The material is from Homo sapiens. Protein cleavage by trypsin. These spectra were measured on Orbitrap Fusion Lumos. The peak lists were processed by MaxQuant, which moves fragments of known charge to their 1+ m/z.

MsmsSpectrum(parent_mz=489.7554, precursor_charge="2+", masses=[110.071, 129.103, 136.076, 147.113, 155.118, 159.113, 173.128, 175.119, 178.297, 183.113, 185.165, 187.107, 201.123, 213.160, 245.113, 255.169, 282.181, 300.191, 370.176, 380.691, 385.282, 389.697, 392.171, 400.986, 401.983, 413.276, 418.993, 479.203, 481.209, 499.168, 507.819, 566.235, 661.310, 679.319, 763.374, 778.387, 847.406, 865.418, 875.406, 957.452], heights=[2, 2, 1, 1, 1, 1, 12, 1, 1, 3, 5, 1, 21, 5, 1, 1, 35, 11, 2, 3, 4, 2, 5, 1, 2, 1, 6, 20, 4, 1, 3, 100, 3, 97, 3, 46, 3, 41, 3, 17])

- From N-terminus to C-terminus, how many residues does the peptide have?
  The peptide has 9 residues.

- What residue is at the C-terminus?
  It is arginine (R).

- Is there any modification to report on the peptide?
  Yes. On the peptide: carbamidomethylation on C8.

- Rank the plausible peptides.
  LSVLSSGC[+57.0215]R
Confidence in the match: 99%

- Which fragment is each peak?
  159.113 = int SV-CO, 173.128 = a2, 175.119 = y1, 183.113 = b2-H2O, 185.165 = int VL-CO, 187.107 = int SV, 201.123 = b2, 213.160 = int VL, 282.181 = b3-H2O, 300.191 = b3, 380.691 = y7-H2O++, 385.282 = a4, 389.697 = y7++, 392.171 = y3, 413.276 = b4, 479.203 = y4, 566.235 = y5, 661.310 = y6-H2O, 679.319 = y6, 778.387 = y7, 847.406 = y8-H2O, 865.418 = y8

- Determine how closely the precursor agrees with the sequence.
  The mass error is -0.2 ppm, as the calculated m/z is 489.7555.

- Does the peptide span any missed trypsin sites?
  No, none.